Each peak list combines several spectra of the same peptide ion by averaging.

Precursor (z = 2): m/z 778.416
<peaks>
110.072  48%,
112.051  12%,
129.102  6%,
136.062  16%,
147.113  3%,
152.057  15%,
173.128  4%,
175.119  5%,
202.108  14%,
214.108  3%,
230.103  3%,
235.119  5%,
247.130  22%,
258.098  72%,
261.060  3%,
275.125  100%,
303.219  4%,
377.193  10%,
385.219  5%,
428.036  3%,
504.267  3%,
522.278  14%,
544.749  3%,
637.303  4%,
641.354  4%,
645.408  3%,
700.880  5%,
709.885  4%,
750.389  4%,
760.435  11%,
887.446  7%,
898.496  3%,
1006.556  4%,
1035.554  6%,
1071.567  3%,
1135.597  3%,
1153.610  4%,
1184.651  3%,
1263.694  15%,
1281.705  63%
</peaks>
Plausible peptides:
* HHPLAIHLDHHTK (prob. 99%)
Molecular formula: C70H106N24O17
Calculated monoisotopic mass: 1554.8168 Da
Intensity explained: 62%
Bond coverage: 10 of 12
From protein: D-tagatose-1,6-bisphosphate aldolase subunit GatY (gatY, P0C8J6)
Location: 74-86
Fragment assignments: H immonium (110.072), y1-H2O (129.102), y1 (147.113), HP internal (235.119), a2 (247.130), b2 (275.125), y3 (385.219), y4-H2O (504.267), y4 (522.278), y5 (637.303), y11++ (641.354), PLAIHL internal (645.408), y12-H2O++ (700.880), y12++ (709.885), y6 (750.389), y7 (887.446), y9 (1071.567), y10 (1184.651), y11-H2O (1263.694), y11 (1281.705)

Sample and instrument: Species of origin: Escherichia coli. Precursor fragmentation: HCD.